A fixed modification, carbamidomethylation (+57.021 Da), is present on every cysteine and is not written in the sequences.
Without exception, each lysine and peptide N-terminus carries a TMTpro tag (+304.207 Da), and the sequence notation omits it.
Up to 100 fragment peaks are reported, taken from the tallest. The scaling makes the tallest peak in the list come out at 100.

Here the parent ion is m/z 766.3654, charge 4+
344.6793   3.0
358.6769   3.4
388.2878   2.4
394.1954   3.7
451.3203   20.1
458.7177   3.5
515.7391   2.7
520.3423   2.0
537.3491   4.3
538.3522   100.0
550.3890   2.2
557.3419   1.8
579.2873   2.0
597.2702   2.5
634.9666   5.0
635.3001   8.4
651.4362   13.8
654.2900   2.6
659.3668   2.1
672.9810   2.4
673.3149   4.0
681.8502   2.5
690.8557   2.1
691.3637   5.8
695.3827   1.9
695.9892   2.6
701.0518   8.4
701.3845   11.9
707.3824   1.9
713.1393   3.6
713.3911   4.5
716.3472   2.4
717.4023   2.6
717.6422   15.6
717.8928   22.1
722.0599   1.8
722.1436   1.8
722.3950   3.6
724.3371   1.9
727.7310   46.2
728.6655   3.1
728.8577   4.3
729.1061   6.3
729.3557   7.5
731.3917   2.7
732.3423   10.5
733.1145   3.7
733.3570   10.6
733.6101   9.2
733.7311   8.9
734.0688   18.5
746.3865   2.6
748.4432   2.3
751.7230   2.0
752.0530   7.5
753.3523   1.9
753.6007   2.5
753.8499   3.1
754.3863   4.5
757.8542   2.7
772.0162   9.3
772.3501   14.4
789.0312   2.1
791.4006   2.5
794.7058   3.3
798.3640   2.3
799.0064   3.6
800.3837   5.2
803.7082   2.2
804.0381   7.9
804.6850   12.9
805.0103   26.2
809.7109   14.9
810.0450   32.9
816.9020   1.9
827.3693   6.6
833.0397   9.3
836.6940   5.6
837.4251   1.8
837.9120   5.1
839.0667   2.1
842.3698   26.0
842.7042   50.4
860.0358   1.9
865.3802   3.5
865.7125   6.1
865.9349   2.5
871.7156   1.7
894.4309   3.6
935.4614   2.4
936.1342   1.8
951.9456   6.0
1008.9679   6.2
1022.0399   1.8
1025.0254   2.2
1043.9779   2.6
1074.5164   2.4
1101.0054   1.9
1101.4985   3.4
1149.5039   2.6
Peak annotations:
m/z 451.3203: y1
m/z 538.3522: y2
m/z 651.4362: y3
m/z 800.3837: y11^2
m/z 935.4614: y13^2
m/z 579.2873: b2
m/z 716.3472: b3
m/z 358.6769: b3^2
m/z 394.1954: b4^2
m/z 458.7177: b5^2
m/z 515.7391: b6^2
m/z 597.2702: b7^2
m/z 654.2900: b8^2
m/z 732.3423: b9^2
m/z 894.4309: b12^2
m/z 951.9456: b13^2
m/z 634.9666: b13^3
m/z 1008.9679: b14^2
m/z 672.9810: b14^3
m/z 842.3698: b18^3
m/z 520.3423: y2-H2O
m/z 1025.0254: y15-H3PO4^2
m/z 772.3501: b10-NH3^2
m/z 635.3001: b13^3 iso1
m/z 673.3149: b14^3 iso1
m/z 842.7042: b18^3 iso1
ID: NCHAENYNRPLNDNS[+79.9663]NNISK [secure, 99%]
Modified residues: phosphorylation on S15
Calculated monoisotopic mass: 3061.4322 Da
Species: Plasmodium falciparum

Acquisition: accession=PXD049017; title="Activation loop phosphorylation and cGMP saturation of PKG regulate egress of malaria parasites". Taxon: Plasmodium falciparum 3D7. Conditions of this sample: strain: 3D7; material: schizonts; treatment: compound 2 for 2 h then washout for 15 min; extract: phosphopeptides (SMOAC TiO2 and Fe-NTA), high pH reversed-phase fraction; tmt mix: PKG-GFP control, pkg T695A and pkg T695E lines (rapamycin treated), 3 biological x 2 technical replicates; fraction: 4. Proteins were subjected to digestion with trypsin. Instrument = Orbitrap Eclipse; fragmentation = CID.